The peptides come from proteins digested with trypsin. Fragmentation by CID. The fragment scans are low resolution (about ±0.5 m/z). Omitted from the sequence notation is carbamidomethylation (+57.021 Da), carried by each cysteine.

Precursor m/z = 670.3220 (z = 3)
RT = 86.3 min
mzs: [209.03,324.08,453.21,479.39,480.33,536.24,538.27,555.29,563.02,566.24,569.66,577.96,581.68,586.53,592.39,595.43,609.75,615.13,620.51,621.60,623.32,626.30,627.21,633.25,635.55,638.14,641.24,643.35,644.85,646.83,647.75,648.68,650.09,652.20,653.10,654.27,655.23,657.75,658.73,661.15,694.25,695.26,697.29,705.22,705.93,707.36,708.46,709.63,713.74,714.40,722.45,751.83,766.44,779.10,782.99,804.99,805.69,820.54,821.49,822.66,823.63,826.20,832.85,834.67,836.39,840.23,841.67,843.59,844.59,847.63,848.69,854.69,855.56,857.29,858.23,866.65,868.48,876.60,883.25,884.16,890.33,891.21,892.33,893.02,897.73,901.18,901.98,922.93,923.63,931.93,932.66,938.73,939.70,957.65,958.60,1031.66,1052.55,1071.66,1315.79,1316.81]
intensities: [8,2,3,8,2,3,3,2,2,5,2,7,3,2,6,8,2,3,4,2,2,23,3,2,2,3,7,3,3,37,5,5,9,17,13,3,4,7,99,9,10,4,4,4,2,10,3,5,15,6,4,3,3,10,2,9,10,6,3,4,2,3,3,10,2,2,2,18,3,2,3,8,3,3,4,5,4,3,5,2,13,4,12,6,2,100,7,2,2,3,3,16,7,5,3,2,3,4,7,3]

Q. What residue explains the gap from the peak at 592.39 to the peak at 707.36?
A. A gap of 114.97 fits aspartate (D), residue mass 115.03.

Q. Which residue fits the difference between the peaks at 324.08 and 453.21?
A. The gap is 129.13, which matches glutamate (E), residue mass 129.04.

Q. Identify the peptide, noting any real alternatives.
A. AHDEIQPFNHLDLNSMK - 0.99

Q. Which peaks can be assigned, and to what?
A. 209.03: b2, 324.08: b3, 453.21: b4, 566.24: b5, 592.39: y5, 595.43: b10 2+, 646.83: y16 3+, 652.20: b11 2+, 658.73: y11 2+, 694.25: b6, 695.26: b6 isotope, 707.36: y6, 708.46: y6 isotope, 713.74: y12-H2O 2+ or y12-NH3 2+, 722.45: y12 2+, 779.10: y13 2+, 820.54: y7, 821.49: y7 isotope, 834.67: y14-H2O 2+, 843.59: y14 2+, 892.33: y15-H2O 2+ or y15-NH3 2+, 901.18: y15 2+, 1052.55: b9, 1071.66: y9, 1315.79: y11, 1316.81: y11 isotope

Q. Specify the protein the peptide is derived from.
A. Uncharacterized protein (NWMN_0993, A0A0H3K7G2), residues 163 to 179; number of other genes with the same peptide: 1.